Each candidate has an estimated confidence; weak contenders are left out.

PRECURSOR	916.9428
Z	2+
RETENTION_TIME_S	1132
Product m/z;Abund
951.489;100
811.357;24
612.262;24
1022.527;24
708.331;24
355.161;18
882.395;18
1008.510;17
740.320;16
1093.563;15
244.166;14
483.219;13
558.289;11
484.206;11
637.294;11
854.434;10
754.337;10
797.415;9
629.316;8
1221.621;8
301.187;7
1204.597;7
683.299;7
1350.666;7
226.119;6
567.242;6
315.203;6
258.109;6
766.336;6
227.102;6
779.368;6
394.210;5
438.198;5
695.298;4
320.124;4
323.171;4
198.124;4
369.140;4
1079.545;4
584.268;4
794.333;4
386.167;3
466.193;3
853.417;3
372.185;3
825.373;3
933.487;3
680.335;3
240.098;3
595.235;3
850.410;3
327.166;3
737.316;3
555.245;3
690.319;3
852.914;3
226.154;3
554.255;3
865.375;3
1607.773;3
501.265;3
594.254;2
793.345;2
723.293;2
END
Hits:
1. (+57.02)-APEQEQAAPGPAAGGEAPK | fair
Observed mass: 1831.871 Da
Peak labels: 951.489 is y11, 811.357 is b7, 612.262 is b5, 1022.527 is y12, 355.161 is b3, 882.395 is b8, 740.320 is b6, 1093.563 is y13, 244.166 is y2, 483.219 is b4, 558.289 is y6, 484.206 is internal PEQE, 854.434 is y10, 797.415 is y9, 1221.621 is y14, 1204.597 is y14-NH3, 683.299 is internal PEQEQA, 1350.666 is y15, 226.119 is b2, 315.203 is y3, 258.109 is internal EQ, 227.102 is internal PE, 394.210 is internal PGPAA, 323.171 is internal APGP, 198.124 is a2, 584.268 is a5, 794.333 is b7-NH3, 386.167 is internal QEQ, 466.193 is b4-NH3, 853.417 is y18²⁺ isotope, 933.487 is y11-H2O, 240.098 is internal EQ-H2O, 595.235 is b5-NH3, 327.166 is a3, 852.914 is y18²⁺, 226.154 is y2-H2O, 865.375 is b8-NH3, 1607.773 is y17, 501.265 is y5, 594.254 is b5-H2O, 793.345 is b7-H2O, 723.293 is b6-NH3

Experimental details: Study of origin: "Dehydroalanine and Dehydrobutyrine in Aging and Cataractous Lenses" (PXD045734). Organism of origin: Homo sapiens. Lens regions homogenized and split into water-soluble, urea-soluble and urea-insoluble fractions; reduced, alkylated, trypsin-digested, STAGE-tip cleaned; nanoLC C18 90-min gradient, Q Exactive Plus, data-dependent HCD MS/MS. Experimental condition: material: lens fiber cells; extract: urea-insoluble fraction. Digestion enzyme: trypsin. Fragmentation = HCD.